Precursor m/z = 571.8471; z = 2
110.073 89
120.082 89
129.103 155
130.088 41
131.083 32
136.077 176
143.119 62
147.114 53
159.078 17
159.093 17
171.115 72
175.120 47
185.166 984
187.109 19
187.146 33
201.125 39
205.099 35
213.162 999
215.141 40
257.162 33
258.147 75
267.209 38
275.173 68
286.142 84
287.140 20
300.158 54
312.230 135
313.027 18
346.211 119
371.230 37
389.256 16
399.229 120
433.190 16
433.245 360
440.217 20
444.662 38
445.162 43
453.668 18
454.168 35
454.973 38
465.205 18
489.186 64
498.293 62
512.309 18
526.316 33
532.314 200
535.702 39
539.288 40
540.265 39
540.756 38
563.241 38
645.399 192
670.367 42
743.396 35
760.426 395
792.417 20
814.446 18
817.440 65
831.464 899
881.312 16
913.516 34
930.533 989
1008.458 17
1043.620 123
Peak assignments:
mz,ion
147.114,y1
275.173,y2
346.211,y3
433.245,y4
532.314,y5
645.399,y6
760.426,y7
831.464,y8
930.533,y9
1043.620,y10
213.162,b2
312.230,b3
498.293,b5
129.103,y1-H2O
130.088,y1-NH3
257.162,y2-H2O
258.147,y2-NH3
743.396,y7-NH3
185.166,a2
131.083,int SA-CO
143.119,int VA-CO
159.078,int SA
171.115,int VA
187.109,int VS
286.142,int VAD
287.140,int SAQ
300.158,int ADL
371.230,int LVSA
399.229,int LVAD
Plausible peptides: {"VLVADLVSAQK": "high"}
PTMs: none; Mass error: +7.8 ppm; Explained intensity: 82%; Cleavages seen: 10 of 10; Order not shown by the fragments: none

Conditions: Species of origin: Homo sapiens. Fragmentation used: HCD.